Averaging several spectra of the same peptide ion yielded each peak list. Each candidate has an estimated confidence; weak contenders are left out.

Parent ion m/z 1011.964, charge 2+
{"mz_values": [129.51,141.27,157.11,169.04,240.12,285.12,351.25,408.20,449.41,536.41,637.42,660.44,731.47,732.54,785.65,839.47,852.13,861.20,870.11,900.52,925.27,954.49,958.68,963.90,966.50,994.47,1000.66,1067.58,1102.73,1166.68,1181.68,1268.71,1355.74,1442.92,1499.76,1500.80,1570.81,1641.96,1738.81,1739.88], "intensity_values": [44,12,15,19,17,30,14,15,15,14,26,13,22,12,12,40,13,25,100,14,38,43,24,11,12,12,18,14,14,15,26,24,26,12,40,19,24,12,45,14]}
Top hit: GVQPAAGSSSNLDSDTSSNTK
How sure: 0.99
Runners-up: none in contention
PTMs: none | Matched intensity: 67%
Peak identities: 870.11 = y18++, 1738.81 = y18, 954.49 = y9, 839.47 = y8, 1499.76 = y15, 925.27 = y19-H2O++, 285.12 = b3, 637.42 = y6, 1181.68 = y11, 1355.74 = y13, 861.20 = y18-H2O++, 1268.71 = y12, 1570.81 = y16, 1500.80 = y15 13C, 157.11 = b2, 449.41 = y4, 1166.68 = b13-H2O, 1067.58 = y10, 1739.88 = y18 13C, 536.41 = y5, 1442.92 = y14, 1641.96 = y17

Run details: The analysed material came from Zea mays. Which fragmentation method? HCD. Fragments were measured at unit resolution, so match them within 0.5 m/z.